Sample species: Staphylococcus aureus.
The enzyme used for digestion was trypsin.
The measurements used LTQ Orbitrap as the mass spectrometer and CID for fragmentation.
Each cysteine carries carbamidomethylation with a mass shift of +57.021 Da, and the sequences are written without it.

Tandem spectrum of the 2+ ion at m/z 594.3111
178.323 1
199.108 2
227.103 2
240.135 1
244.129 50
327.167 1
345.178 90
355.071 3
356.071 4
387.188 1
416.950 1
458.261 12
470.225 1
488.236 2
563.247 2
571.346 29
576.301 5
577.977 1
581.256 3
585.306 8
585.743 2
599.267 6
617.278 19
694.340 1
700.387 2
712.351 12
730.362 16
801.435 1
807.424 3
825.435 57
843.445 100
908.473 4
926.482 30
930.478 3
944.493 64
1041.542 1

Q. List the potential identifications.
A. EKETEIITPQ
How sure: very strong, 99%

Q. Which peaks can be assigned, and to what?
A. {"y2": 244.13, "y3": 345.18, "y4": 458.26, "y5": 571.35, "y6": 700.39, "y7": 801.44, "y8": 930.48, "b3": 387.19, "b4": 488.24, "b5": 617.28, "b6": 730.36, "b7": 843.45, "b8": 944.49, "b9": 1041.54, "y2-NH3": 227.10, "y3-H2O": 327.17, "b2-H2O": 240.14, "b4-H2O": 470.23, "b5-H2O": 599.27, "b6-H2O": 712.35, "b7-H2O": 825.44, "b8-H2O": 926.48, "parent-H2O++": 585.31, "internal TP": 199.11}

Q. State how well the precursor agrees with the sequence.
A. Expected m/z 594.3113; deviation -0.4 ppm.

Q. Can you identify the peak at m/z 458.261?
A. The annotation at m/z 458.261 is y4, which stands for the last 4 residues (ITPQ), charge 1+.

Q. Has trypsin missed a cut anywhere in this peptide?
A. The sequence shows 1: after K2.

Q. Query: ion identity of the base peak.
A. The ion b7 accounts for m/z 843.445: the first 7 residues (EKETEII), charge 1+.